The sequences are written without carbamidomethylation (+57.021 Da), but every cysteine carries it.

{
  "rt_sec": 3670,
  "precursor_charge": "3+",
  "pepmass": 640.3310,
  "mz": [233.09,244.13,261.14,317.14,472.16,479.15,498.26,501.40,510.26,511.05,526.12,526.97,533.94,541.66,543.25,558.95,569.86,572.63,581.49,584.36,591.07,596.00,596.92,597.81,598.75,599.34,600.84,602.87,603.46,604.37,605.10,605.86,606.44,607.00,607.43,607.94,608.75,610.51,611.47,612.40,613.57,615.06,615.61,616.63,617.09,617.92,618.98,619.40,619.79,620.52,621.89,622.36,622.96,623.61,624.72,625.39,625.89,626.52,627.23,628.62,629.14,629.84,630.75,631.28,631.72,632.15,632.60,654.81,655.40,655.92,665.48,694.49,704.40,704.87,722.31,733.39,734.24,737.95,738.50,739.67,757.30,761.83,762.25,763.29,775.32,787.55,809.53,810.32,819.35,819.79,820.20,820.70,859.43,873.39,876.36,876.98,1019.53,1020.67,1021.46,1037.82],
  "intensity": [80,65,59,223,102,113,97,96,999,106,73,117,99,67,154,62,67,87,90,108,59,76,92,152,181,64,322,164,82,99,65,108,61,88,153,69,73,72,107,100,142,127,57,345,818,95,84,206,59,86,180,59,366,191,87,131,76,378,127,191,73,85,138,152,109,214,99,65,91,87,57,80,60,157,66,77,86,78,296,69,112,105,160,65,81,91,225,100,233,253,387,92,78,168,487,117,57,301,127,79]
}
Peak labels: 622.96 is y5; 654.81 is y11²⁺; 704.40 is y12²⁺ +V; 761.83 is y13²⁺ +D; 819.35 is y14²⁺ +D; 876.36 is y15²⁺ +I; 617.09 is y16³⁺ +P; 498.26 is b9²⁺; 722.31 is b13²⁺; 598.75 is y10²⁺ or b11²⁺
Sequences that fit:
  APIDDVIDRVTTM[Oxidation]GFPR - probable, 90%
Modifications: oxidation on M13
Theoretical neutral mass: 1917.9618 Da
Bonds covered: 9 of 16
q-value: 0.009
Measured neutral mass: 1917.971 Da
Order not fixed by the main ion series: I7-R9, V10-T12, G14-R17

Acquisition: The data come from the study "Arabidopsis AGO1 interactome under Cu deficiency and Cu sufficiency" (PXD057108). Sample from Arabidopsis thaliana. The sample: strain: Col-0; material: seedlings; time: 12 days growth; extract: Strep-Tactin affinity purification of TST-AGO1 complexes. Proteins were digested with trypsin. These are CID spectra acquired on Orbitrap Fusion. The fragment scans are low resolution (about ±0.5 m/z).